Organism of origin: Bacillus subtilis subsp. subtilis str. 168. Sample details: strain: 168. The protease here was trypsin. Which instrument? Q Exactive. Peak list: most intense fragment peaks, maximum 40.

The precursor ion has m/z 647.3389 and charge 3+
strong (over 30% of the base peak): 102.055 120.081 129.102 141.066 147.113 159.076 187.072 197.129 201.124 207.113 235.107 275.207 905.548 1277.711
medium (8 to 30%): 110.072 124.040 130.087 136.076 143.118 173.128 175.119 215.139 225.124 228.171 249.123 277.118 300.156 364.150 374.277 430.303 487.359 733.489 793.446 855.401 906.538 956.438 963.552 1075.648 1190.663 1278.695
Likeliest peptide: GEISFESDGIGDFVIVKK
Est. probability: 99%
Mass error: +0.5 ppm
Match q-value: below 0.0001
Source protein: Glutamate--tRNA ligase (gltX, P22250)
Residues: 173-190
Organism: Bacillus subtilis
Observed mass: 1938.995 Da
Residues whose order the peaks leave open: G1-E2, S4-E6, G9-I10, G11-D12, F13-V14
Peak annotations:
ion	m/z
immonium F	120.081
b2	187.072
internal SF-CO	207.113
a2	159.076
y1-H2O	129.102
y8	905.548
internal IS	201.124
internal SF	235.107
y2	275.207
y1	147.113
immonium E	102.055
y12	1277.711
internal IS-CO	173.128
internal FE	277.118
y10	1075.648
y4	487.359
y3	374.277
internal FE-CO	249.123
internal VK	228.171
y1-NH3	130.087
internal SFE	364.150
b3	300.156
y6	733.489
y11	1190.663